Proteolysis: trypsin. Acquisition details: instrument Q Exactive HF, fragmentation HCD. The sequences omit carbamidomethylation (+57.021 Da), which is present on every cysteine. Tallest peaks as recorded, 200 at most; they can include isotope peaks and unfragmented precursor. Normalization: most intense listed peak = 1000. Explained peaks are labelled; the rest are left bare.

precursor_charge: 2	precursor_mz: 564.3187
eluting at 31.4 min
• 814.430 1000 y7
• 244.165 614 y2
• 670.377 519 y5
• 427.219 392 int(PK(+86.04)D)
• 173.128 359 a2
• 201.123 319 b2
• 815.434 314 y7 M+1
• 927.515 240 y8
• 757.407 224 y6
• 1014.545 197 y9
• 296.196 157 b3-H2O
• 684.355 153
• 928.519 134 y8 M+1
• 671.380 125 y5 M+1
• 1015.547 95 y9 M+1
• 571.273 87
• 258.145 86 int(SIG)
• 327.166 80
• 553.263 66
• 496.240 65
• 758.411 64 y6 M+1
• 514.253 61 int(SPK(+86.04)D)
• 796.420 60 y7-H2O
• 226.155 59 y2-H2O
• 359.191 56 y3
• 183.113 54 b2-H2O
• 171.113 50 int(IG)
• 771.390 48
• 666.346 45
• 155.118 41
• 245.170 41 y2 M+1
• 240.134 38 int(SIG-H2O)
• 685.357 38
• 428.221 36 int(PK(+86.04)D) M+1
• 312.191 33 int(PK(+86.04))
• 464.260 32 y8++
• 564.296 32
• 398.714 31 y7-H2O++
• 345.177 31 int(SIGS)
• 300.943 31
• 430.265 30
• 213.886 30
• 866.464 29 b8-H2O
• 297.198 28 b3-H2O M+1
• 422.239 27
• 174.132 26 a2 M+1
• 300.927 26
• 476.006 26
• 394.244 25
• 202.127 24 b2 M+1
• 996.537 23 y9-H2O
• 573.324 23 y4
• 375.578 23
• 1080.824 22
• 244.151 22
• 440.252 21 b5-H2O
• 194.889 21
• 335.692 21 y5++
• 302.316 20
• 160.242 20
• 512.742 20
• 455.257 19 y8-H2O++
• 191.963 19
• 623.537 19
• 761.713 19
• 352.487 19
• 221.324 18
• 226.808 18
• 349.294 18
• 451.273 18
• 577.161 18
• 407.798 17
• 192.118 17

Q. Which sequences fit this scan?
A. LSIGSPK(+86.04)DPK
Confidence: very likely
Close rivals: none

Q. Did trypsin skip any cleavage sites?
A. Missed cleavages: none.